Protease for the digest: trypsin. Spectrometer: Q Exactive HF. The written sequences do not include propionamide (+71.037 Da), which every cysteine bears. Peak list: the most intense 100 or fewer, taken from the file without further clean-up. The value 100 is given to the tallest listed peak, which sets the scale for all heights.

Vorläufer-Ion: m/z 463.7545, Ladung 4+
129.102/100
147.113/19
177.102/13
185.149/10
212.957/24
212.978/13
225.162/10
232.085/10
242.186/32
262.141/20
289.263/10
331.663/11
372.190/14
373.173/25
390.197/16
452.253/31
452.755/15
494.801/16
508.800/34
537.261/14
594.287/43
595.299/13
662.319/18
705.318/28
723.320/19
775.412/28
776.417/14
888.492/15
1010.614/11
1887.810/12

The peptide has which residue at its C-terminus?
It is lysine (K).

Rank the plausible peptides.
1) LKPEGLHQLLEGFQDK 99%

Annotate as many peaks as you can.
129.102 -> y1-H2O, 594.287 -> y5, 508.800 -> b9 2+, 242.186 -> b2, 452.253 -> b8 2+, 705.318 -> y6-H2O, 373.173 -> y3-NH3, 262.141 -> y2, 147.113 -> y1, 723.320 -> y6, 662.319 -> int(PEGLHQ), 390.197 -> y3, 452.755 -> b8 2+ iso1, 372.190 -> y3-H2O, 537.261 -> y4, 225.162 -> b2-NH3

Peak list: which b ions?
b2, b8 and b9.

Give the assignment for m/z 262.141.
Ion: y2. m/z: 262.141. Corresponds to the last 2 residues (DK), charge 1+.

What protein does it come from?
Inosine triphosphate pyrophosphatase (ITPA, Q2KIC5), residues 95 to 110.

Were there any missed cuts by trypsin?
There are none.